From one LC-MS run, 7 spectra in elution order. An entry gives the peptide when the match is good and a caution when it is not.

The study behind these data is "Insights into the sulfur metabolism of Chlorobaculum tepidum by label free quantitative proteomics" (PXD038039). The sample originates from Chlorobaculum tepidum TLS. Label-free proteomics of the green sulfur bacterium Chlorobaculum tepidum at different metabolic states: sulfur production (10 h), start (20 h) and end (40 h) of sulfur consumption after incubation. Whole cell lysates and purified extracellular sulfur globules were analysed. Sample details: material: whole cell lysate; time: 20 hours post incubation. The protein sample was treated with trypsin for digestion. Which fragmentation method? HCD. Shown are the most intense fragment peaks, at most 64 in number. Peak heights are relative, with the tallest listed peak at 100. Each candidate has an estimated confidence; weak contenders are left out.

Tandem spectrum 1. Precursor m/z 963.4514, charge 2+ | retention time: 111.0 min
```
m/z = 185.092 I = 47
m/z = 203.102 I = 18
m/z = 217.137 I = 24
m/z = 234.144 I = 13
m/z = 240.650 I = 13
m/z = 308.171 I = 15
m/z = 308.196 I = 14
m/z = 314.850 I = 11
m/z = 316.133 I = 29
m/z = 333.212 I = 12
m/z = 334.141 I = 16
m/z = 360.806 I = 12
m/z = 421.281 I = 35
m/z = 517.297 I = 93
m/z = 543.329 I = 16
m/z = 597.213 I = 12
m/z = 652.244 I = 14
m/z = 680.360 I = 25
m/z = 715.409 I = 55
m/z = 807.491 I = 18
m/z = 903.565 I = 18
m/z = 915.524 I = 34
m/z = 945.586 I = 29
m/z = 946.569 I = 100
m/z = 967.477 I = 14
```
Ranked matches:
#1 TTMLGQTYDYAYPSVSK as its M+1 isotope 85%
Labelled peaks:
```
m/z = 185.092 I = 47 label = b2-H2O
m/z = 203.102 I = 18 label = b2
m/z = 217.137 I = 24 label = none
m/z = 234.144 I = 13 label = y2
m/z = 240.650 I = 13 label = none
m/z = 308.171 I = 15 label = none
m/z = 308.196 I = 14 label = none
m/z = 314.850 I = 11 label = none
m/z = 316.133 I = 29 label = b3-H2O
m/z = 333.212 I = 12 label = y3
m/z = 334.141 I = 16 label = b3
m/z = 360.806 I = 12 label = none
m/z = 421.281 I = 35 label = none
m/z = 517.297 I = 93 label = y5
m/z = 543.329 I = 16 label = none
m/z = 597.213 I = 12 label = none
m/z = 652.244 I = 14 label = none
m/z = 680.360 I = 25 label = y6
m/z = 715.409 I = 55 label = none
m/z = 807.491 I = 18 label = none
m/z = 903.565 I = 18 label = none
m/z = 915.524 I = 34 label = none
m/z = 945.586 I = 29 label = none
m/z = 946.569 I = 100 label = none
m/z = 967.477 I = 14 label = none
```

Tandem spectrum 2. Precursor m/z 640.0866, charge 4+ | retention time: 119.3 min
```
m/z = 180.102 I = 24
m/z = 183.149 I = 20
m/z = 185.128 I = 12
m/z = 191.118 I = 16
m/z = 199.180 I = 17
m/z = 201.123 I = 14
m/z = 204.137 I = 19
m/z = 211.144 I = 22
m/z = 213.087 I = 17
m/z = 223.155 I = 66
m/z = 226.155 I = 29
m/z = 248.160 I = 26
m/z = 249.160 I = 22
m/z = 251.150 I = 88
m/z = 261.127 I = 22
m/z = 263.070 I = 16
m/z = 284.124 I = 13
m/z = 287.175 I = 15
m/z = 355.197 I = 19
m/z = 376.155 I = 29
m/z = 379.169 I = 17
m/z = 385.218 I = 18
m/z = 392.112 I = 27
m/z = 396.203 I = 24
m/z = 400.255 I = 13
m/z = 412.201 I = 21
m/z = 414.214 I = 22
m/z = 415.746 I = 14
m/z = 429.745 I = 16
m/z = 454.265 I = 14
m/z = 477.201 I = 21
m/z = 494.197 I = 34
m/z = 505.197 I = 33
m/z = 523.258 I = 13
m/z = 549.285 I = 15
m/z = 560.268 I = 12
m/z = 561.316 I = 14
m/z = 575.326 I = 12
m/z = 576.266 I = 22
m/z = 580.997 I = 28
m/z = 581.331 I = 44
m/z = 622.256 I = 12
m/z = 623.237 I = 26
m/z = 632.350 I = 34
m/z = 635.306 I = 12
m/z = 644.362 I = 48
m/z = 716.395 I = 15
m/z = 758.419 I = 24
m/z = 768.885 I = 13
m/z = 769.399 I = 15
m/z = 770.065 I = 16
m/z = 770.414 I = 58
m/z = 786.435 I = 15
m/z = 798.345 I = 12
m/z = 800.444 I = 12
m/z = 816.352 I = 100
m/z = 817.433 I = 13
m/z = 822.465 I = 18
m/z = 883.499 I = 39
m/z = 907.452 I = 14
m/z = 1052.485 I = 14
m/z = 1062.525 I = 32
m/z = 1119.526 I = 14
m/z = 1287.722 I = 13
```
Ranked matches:
#1 HLYATDDPKEVPIGHITNGIHTK as its M+1 isotope 99%
Labelled peaks:
```
m/z = 180.102 I = 24 label = none
m/z = 183.149 I = 20 label = int(PI-CO)
m/z = 185.128 I = 12 label = none
m/z = 191.118 I = 16 label = none
m/z = 199.180 I = 17 label = none
m/z = 201.123 I = 14 label = none
m/z = 204.137 I = 19 label = none
m/z = 211.144 I = 22 label = int(PI)
m/z = 213.087 I = 17 label = int(DP)
m/z = 223.155 I = 66 label = a2
m/z = 226.155 I = 29 label = int(PK)
m/z = 248.160 I = 26 label = y2
m/z = 249.160 I = 22 label = none
m/z = 251.150 I = 88 label = b2
m/z = 261.127 I = 22 label = none
m/z = 263.070 I = 16 label = none
m/z = 284.124 I = 13 label = none
m/z = 287.175 I = 15 label = none
m/z = 355.197 I = 19 label = int(PKE)
m/z = 376.155 I = 29 label = none
m/z = 379.169 I = 17 label = none
m/z = 385.218 I = 18 label = y3
m/z = 392.112 I = 27 label = none
m/z = 396.203 I = 24 label = b3-H2O
m/z = 400.255 I = 13 label = none
m/z = 412.201 I = 21 label = none
m/z = 414.214 I = 22 label = b3
m/z = 415.746 I = 14 label = none
m/z = 429.745 I = 16 label = none
m/z = 454.265 I = 14 label = int(PKEV)
m/z = 477.201 I = 21 label = none
m/z = 494.197 I = 34 label = none
m/z = 505.197 I = 33 label = none
m/z = 523.258 I = 13 label = none
m/z = 549.285 I = 15 label = none
m/z = 560.268 I = 12 label = none
m/z = 561.316 I = 14 label = none
m/z = 575.326 I = 12 label = none
m/z = 576.266 I = 22 label = none
m/z = 580.997 I = 28 label = y16+++
m/z = 581.331 I = 44 label = y16+++ M+1
m/z = 622.256 I = 12 label = none
m/z = 623.237 I = 26 label = none
m/z = 632.350 I = 34 label = none
m/z = 635.306 I = 12 label = b11++
m/z = 644.362 I = 48 label = y12++
m/z = 716.395 I = 15 label = none
m/z = 758.419 I = 24 label = y14++
m/z = 768.885 I = 13 label = b14++
m/z = 769.399 I = 15 label = y21+++
m/z = 770.065 I = 16 label = none
m/z = 770.414 I = 58 label = y7
m/z = 786.435 I = 15 label = none
m/z = 798.345 I = 12 label = b7-H2O
m/z = 800.444 I = 12 label = none
m/z = 816.352 I = 100 label = b7
m/z = 817.433 I = 13 label = none
m/z = 822.465 I = 18 label = y15++
m/z = 883.499 I = 39 label = y8
m/z = 907.452 I = 14 label = none
m/z = 1052.485 I = 14 label = none
m/z = 1062.525 I = 32 label = none
m/z = 1119.526 I = 14 label = none
m/z = 1287.722 I = 13 label = y12
```

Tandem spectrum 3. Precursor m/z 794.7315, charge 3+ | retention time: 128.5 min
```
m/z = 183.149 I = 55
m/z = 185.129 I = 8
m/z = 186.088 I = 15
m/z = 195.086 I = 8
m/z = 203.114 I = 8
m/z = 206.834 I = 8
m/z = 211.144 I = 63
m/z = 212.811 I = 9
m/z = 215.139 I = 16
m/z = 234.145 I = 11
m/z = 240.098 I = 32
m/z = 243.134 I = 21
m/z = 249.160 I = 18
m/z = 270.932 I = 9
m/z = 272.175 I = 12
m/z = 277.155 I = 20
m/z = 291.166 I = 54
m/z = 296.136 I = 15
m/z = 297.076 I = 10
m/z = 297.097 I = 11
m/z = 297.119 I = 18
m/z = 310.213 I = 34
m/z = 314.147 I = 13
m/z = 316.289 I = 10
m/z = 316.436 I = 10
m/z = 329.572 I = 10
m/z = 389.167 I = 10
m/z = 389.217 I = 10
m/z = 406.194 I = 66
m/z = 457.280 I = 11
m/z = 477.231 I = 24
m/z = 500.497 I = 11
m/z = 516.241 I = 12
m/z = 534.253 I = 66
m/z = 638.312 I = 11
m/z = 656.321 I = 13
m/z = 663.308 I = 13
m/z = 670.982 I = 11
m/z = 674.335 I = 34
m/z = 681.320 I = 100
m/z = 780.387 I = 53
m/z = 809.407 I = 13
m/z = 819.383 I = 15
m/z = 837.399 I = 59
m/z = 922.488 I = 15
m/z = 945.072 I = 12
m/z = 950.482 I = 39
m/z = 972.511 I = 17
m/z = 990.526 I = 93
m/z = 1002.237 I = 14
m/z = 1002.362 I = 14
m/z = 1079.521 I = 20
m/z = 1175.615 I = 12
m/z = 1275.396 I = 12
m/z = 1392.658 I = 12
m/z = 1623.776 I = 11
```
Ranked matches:
#1 KDDTTLYLEQGQPLVFGAN[Deamidated]GSK 99%
Labelled peaks:
```
m/z = 183.149 I = 55 label = int(PL-CO)
m/z = 185.129 I = 8 label = none
m/z = 186.088 I = 15 label = int(QG)
m/z = 195.086 I = 8 label = y4-NH3++
m/z = 203.114 I = 8 label = none
m/z = 206.834 I = 8 label = none
m/z = 211.144 I = 63 label = int(PL)
m/z = 212.811 I = 9 label = none
m/z = 215.139 I = 16 label = int(TL)
m/z = 234.145 I = 11 label = y2
m/z = 240.098 I = 32 label = none
m/z = 243.134 I = 21 label = int(LE)
m/z = 249.160 I = 18 label = int(LY-CO)
m/z = 270.932 I = 9 label = none
m/z = 272.175 I = 12 label = none
m/z = 277.155 I = 20 label = int(LY)
m/z = 291.166 I = 54 label = y3
m/z = 296.136 I = 15 label = none
m/z = 297.076 I = 10 label = none
m/z = 297.097 I = 11 label = none
m/z = 297.119 I = 18 label = none
m/z = 310.213 I = 34 label = int(PLV)
m/z = 314.147 I = 13 label = int(QGQ)
m/z = 316.289 I = 10 label = none
m/z = 316.436 I = 10 label = none
m/z = 329.572 I = 10 label = none
m/z = 389.167 I = 10 label = y4-NH3
m/z = 389.217 I = 10 label = none
m/z = 406.194 I = 66 label = y4
m/z = 457.280 I = 11 label = int(PLVF)
m/z = 477.231 I = 24 label = y5
m/z = 500.497 I = 11 label = none
m/z = 516.241 I = 12 label = y6-H2O
m/z = 534.253 I = 66 label = y6
m/z = 638.312 I = 11 label = none
m/z = 656.321 I = 13 label = b6-H2O
m/z = 663.308 I = 13 label = y7-H2O
m/z = 670.982 I = 11 label = none
m/z = 674.335 I = 34 label = b6
m/z = 681.320 I = 100 label = y7
m/z = 780.387 I = 53 label = y8
m/z = 809.407 I = 13 label = a7
m/z = 819.383 I = 15 label = b7-H2O
m/z = 837.399 I = 59 label = b7
m/z = 922.488 I = 15 label = a8
m/z = 945.072 I = 12 label = none
m/z = 950.482 I = 39 label = b8
m/z = 972.511 I = 17 label = y10-H2O
m/z = 990.526 I = 93 label = y10
m/z = 1002.237 I = 14 label = none
m/z = 1002.362 I = 14 label = none
m/z = 1079.521 I = 20 label = b9
m/z = 1175.615 I = 12 label = y12
m/z = 1275.396 I = 12 label = none
m/z = 1392.658 I = 12 label = b12
m/z = 1623.776 I = 11 label = none
```

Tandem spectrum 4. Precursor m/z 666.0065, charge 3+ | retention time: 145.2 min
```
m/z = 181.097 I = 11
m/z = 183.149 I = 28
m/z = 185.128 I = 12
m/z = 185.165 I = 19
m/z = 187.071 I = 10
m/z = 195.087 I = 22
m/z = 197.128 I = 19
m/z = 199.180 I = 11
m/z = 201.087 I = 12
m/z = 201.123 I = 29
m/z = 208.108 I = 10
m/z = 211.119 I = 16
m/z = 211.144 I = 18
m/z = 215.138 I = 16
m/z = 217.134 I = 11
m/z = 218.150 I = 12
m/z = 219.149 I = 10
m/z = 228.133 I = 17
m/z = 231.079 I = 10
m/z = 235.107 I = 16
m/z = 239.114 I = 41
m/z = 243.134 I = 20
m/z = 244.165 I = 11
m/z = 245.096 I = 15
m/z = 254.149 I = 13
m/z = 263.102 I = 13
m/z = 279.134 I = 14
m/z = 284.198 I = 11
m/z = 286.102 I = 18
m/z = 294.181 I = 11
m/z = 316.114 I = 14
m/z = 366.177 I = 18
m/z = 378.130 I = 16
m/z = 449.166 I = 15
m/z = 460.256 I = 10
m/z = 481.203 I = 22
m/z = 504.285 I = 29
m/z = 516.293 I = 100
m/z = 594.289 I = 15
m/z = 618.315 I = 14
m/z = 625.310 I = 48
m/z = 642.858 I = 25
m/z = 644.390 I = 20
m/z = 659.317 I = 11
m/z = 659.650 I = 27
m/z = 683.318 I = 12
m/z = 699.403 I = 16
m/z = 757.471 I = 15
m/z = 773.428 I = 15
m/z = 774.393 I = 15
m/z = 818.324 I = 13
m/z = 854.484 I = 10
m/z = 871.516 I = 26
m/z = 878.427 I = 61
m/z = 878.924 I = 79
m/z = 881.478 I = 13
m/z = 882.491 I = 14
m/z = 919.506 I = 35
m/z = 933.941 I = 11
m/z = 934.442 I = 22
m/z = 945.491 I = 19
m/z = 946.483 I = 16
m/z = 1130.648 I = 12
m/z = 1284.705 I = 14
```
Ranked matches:
#1 DSTM[Oxidation]FLGNEINLKPPFR as its M+1 isotope 90%
Labelled peaks:
```
m/z = 181.097 I = 11 label = none
m/z = 183.149 I = 28 label = none
m/z = 185.128 I = 12 label = none
m/z = 185.165 I = 19 label = none
m/z = 187.071 I = 10 label = none
m/z = 195.087 I = 22 label = none
m/z = 197.128 I = 19 label = none
m/z = 199.180 I = 11 label = none
m/z = 201.087 I = 12 label = none
m/z = 201.123 I = 29 label = none
m/z = 208.108 I = 10 label = none
m/z = 211.119 I = 16 label = none
m/z = 211.144 I = 18 label = none
m/z = 215.138 I = 16 label = none
m/z = 217.134 I = 11 label = none
m/z = 218.150 I = 12 label = none
m/z = 219.149 I = 10 label = none
m/z = 228.133 I = 17 label = none
m/z = 231.079 I = 10 label = none
m/z = 235.107 I = 16 label = none
m/z = 239.114 I = 41 label = none
m/z = 243.134 I = 20 label = none
m/z = 244.165 I = 11 label = none
m/z = 245.096 I = 15 label = none
m/z = 254.149 I = 13 label = none
m/z = 263.102 I = 13 label = none
m/z = 279.134 I = 14 label = none
m/z = 284.198 I = 11 label = none
m/z = 286.102 I = 18 label = b3-H2O
m/z = 294.181 I = 11 label = none
m/z = 316.114 I = 14 label = none
m/z = 366.177 I = 18 label = none
m/z = 378.130 I = 16 label = none
m/z = 449.166 I = 15 label = none
m/z = 460.256 I = 10 label = none
m/z = 481.203 I = 22 label = none
m/z = 504.285 I = 29 label = none
m/z = 516.293 I = 100 label = y4
m/z = 594.289 I = 15 label = none
m/z = 618.315 I = 14 label = none
m/z = 625.310 I = 48 label = none
m/z = 642.858 I = 25 label = y11++
m/z = 644.390 I = 20 label = y5
m/z = 659.317 I = 11 label = none
m/z = 659.650 I = 27 label = none
m/z = 683.318 I = 12 label = none
m/z = 699.403 I = 16 label = y12++
m/z = 757.471 I = 15 label = y6
m/z = 773.428 I = 15 label = none
m/z = 774.393 I = 15 label = none
m/z = 818.324 I = 13 label = none
m/z = 854.484 I = 10 label = y7-NH3
m/z = 871.516 I = 26 label = y7
m/z = 878.427 I = 61 label = none
m/z = 878.924 I = 79 label = none
m/z = 881.478 I = 13 label = none
m/z = 882.491 I = 14 label = none
m/z = 919.506 I = 35 label = none
m/z = 933.941 I = 11 label = none
m/z = 934.442 I = 22 label = none
m/z = 945.491 I = 19 label = none
m/z = 946.483 I = 16 label = none
m/z = 1130.648 I = 12 label = none
m/z = 1284.705 I = 14 label = y11
```

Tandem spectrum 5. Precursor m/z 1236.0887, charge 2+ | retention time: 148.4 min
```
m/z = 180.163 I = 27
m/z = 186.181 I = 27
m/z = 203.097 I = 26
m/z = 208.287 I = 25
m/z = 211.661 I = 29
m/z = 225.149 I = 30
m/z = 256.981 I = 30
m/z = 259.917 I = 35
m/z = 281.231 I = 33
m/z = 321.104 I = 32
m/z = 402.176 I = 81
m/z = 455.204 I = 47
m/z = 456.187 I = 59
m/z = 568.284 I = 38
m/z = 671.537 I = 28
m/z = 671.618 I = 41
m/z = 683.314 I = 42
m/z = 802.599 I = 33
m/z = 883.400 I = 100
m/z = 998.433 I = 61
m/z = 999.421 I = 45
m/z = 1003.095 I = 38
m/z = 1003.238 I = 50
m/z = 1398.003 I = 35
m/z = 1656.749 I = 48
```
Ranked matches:
#1 QSWALGGIAASTQTVDGYMNEAAK as its M+2 isotope 60%
Labelled peaks:
```
m/z = 180.163 I = 27 label = none
m/z = 186.181 I = 27 label = none
m/z = 203.097 I = 26 label = none
m/z = 208.287 I = 25 label = none
m/z = 211.661 I = 29 label = none
m/z = 225.149 I = 30 label = none
m/z = 256.981 I = 30 label = none
m/z = 259.917 I = 35 label = none
m/z = 281.231 I = 33 label = none
m/z = 321.104 I = 32 label = none
m/z = 402.176 I = 81 label = b3
m/z = 455.204 I = 47 label = b4-H2O
m/z = 456.187 I = 59 label = b4-NH3
m/z = 568.284 I = 38 label = b5-H2O
m/z = 671.537 I = 28 label = none
m/z = 671.618 I = 41 label = none
m/z = 683.314 I = 42 label = b7-NH3
m/z = 802.599 I = 33 label = none
m/z = 883.400 I = 100 label = y8
m/z = 998.433 I = 61 label = y9
m/z = 999.421 I = 45 label = none
m/z = 1003.095 I = 38 label = none
m/z = 1003.238 I = 50 label = none
m/z = 1398.003 I = 35 label = none
m/z = 1656.749 I = 48 label = y16
```

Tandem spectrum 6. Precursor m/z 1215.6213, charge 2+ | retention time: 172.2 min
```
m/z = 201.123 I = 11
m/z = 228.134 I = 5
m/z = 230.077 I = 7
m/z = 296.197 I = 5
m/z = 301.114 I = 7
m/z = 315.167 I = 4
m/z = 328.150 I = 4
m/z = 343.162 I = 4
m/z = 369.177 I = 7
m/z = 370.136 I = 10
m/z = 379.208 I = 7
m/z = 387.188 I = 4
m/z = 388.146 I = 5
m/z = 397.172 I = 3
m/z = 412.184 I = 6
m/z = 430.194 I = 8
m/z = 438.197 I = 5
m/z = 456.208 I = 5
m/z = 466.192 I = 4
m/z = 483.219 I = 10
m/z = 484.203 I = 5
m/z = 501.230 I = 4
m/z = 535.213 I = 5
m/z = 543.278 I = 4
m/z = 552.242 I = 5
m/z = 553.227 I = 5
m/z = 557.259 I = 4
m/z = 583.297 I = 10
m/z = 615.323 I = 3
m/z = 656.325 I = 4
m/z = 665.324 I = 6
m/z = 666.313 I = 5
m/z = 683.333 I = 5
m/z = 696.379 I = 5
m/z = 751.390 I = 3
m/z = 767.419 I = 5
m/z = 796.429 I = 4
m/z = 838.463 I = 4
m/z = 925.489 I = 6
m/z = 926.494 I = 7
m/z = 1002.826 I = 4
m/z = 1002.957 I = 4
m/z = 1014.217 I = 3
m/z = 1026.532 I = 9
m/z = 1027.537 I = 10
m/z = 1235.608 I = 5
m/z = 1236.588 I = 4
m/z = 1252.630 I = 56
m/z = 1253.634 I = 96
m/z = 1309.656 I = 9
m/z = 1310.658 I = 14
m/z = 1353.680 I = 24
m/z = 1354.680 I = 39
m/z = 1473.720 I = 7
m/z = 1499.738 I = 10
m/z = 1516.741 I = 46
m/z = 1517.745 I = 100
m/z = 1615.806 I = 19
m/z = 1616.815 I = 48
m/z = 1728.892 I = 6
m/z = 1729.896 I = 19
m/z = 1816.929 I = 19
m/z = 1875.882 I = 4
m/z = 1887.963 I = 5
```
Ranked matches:
#1 LSLNDASLVYTPETSAALGFGFR as its M+1 isotope 99%
Labelled peaks:
```
m/z = 201.123 I = 11 label = b2
m/z = 228.134 I = 5 label = none
m/z = 230.077 I = 7 label = none
m/z = 296.197 I = 5 label = b3-H2O
m/z = 301.114 I = 7 label = int(NDA)
m/z = 315.167 I = 4 label = int(SLN)
m/z = 328.150 I = 4 label = int(TPE)
m/z = 343.162 I = 4 label = int(LND)
m/z = 369.177 I = 7 label = none
m/z = 370.136 I = 10 label = none
m/z = 379.208 I = 7 label = y3
m/z = 387.188 I = 4 label = int(DASL)
m/z = 388.146 I = 5 label = int(NDAS)
m/z = 397.172 I = 3 label = none
m/z = 412.184 I = 6 label = none
m/z = 430.194 I = 8 label = int(SLND)
m/z = 438.197 I = 5 label = none
m/z = 456.208 I = 5 label = none
m/z = 466.192 I = 4 label = none
m/z = 483.219 I = 10 label = none
m/z = 484.203 I = 5 label = none
m/z = 501.230 I = 4 label = none
m/z = 535.213 I = 5 label = none
m/z = 543.278 I = 4 label = b5
m/z = 552.242 I = 5 label = none
m/z = 553.227 I = 5 label = none
m/z = 557.259 I = 4 label = int(PETSAA)
m/z = 583.297 I = 10 label = y5
m/z = 615.323 I = 3 label = none
m/z = 656.325 I = 4 label = none
m/z = 665.324 I = 6 label = none
m/z = 666.313 I = 5 label = none
m/z = 683.333 I = 5 label = b7-H2O
m/z = 696.379 I = 5 label = y6
m/z = 751.390 I = 3 label = none
m/z = 767.419 I = 5 label = y7
m/z = 796.429 I = 4 label = none
m/z = 838.463 I = 4 label = y8
m/z = 925.489 I = 6 label = y9
m/z = 926.494 I = 7 label = y9 M+1
m/z = 1002.826 I = 4 label = none
m/z = 1002.957 I = 4 label = none
m/z = 1014.217 I = 3 label = none
m/z = 1026.532 I = 9 label = y10
m/z = 1027.537 I = 10 label = y10 M+1
m/z = 1235.608 I = 5 label = y12-NH3
m/z = 1236.588 I = 4 label = none
m/z = 1252.630 I = 56 label = y12
m/z = 1253.634 I = 96 label = y12 M+1
m/z = 1309.656 I = 9 label = none
m/z = 1310.658 I = 14 label = none
m/z = 1353.680 I = 24 label = y13
m/z = 1354.680 I = 39 label = y13 M+1
m/z = 1473.720 I = 7 label = none
m/z = 1499.738 I = 10 label = none
m/z = 1516.741 I = 46 label = y14
m/z = 1517.745 I = 100 label = y14 M+1
m/z = 1615.806 I = 19 label = y15
m/z = 1616.815 I = 48 label = y15 M+1
m/z = 1728.892 I = 6 label = y16
m/z = 1729.896 I = 19 label = y16 M+1
m/z = 1816.929 I = 19 label = none
m/z = 1875.882 I = 4 label = none
m/z = 1887.963 I = 5 label = none
```

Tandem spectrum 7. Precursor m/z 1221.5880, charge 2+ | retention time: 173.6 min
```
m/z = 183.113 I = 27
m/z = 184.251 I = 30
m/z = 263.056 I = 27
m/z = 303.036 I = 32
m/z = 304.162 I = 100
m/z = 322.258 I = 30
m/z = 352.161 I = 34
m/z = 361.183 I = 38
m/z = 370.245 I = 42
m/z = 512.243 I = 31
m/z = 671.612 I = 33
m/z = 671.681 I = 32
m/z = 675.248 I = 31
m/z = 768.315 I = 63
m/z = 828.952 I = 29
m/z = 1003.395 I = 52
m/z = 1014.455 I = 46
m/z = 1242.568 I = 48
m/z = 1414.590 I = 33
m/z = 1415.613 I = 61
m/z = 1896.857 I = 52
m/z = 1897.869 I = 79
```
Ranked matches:
#1 GVAGIFPANSIGDDIFVYADDER as its M+1 isotope 90%
Labelled peaks:
```
m/z = 183.113 I = 27 label = none
m/z = 184.251 I = 30 label = none
m/z = 263.056 I = 27 label = none
m/z = 303.036 I = 32 label = none
m/z = 304.162 I = 100 label = y2
m/z = 322.258 I = 30 label = none
m/z = 352.161 I = 34 label = none
m/z = 361.183 I = 38 label = none
m/z = 370.245 I = 42 label = none
m/z = 512.243 I = 31 label = none
m/z = 671.612 I = 33 label = none
m/z = 671.681 I = 32 label = none
m/z = 675.248 I = 31 label = none
m/z = 768.315 I = 63 label = y6
m/z = 828.952 I = 29 label = none
m/z = 1003.395 I = 52 label = none
m/z = 1014.455 I = 46 label = y8
m/z = 1242.568 I = 48 label = y10
m/z = 1414.590 I = 33 label = none
m/z = 1415.613 I = 61 label = none
m/z = 1896.857 I = 52 label = y17
m/z = 1897.869 I = 79 label = y17 M+1
```